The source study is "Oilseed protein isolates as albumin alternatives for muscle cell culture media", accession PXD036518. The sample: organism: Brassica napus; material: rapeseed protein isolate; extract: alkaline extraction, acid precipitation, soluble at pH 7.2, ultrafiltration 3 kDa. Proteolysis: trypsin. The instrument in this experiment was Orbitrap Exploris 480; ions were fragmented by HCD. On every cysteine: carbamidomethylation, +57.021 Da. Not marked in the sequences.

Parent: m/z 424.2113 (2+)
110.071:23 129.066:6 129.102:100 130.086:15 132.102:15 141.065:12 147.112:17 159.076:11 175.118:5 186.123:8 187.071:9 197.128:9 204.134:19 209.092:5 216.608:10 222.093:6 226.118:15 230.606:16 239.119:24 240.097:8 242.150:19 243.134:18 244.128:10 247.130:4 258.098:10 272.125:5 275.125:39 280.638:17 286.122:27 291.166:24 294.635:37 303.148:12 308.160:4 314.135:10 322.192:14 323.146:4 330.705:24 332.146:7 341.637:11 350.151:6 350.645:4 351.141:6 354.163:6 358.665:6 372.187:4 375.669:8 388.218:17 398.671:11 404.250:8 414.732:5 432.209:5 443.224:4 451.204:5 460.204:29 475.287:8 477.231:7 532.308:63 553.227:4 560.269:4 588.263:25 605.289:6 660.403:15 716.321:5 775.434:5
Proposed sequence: HHGQQQL (90%)
Modifications: none
Calculated monoisotopic mass: 846.4096 Da
Precursor error: -1.9 ppm
Explained intensity: 37%
Backbone bonds with an ion: 5 of 6
Precursor neutral mass: 846.408 Da
Peptide ends: one end was not made by the enzyme
Order not shown by the fragments: none
Identified fragments: 132.102 -> y1, 388.218 -> y3, 275.125 -> b2, 332.146 -> b3, 460.204 -> b4, 230.606 -> b4²⁺, 588.263 -> b5, 294.635 -> b5²⁺, 716.321 -> b6, 358.665 -> b6²⁺, 242.150 -> y2-H2O, 243.134 -> y2-NH3, 314.135 -> b3-H2O, 222.093 -> b4-NH3²⁺, 286.122 -> b5-NH3²⁺, 350.151 -> b6-NH3²⁺, 247.130 -> a2, 432.209 -> a4, 560.269 -> a5, 323.146 -> int(HGQ), 451.204 -> int(HGQQ), 110.071 -> imm(H)